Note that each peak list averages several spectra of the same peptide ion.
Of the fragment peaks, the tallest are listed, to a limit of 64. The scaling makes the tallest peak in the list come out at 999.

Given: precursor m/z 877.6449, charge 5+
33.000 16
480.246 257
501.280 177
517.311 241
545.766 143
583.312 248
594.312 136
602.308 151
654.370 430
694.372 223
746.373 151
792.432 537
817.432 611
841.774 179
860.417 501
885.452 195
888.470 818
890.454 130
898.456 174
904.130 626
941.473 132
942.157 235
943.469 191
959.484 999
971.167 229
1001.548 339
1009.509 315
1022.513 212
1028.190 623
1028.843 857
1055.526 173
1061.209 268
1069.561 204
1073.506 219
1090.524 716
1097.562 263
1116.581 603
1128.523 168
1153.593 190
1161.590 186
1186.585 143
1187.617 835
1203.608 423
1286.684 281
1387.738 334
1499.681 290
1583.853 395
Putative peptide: LFADEGLNVMLVGDSLGMTVQGHDSTLPVTVADIAYHTAAVR, probability 90%
Mods: none
Formula: C192H307N51O62S2
Monoisotopic mass: 4383.1879 Da
Species: Escherichia coli
Stretches of unproven order: L1-L7, G13-L16, G17-V20, G22-L27, P28-V29, T38-R42
Fragment ions: 959.484 b9, 1187.617 y11, 888.470 y8, 1090.524 b10, 904.130 y26+++, 1028.190 y30+++, 817.432 y7, 1116.581 y10, 792.432 y15++, 860.417 b8, 654.370 y6, 1203.608 b11, 1583.853 y15, 1001.548 y9, 1387.738 y13, 1286.684 y12, 1061.209 y31+++, 1097.562 y21++, 583.312 int(PVTVAD), 517.311 y5, 694.372 y13++, 1073.506 b10-NH3, 1161.590 y22++, 501.280 y9++, 746.373 b7, 1186.585 b11-NH3, 594.312 y11++, 941.473 b9-H2O

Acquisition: The origin of the sample is Escherichia coli. For these spectra the fragmentation method was HCD.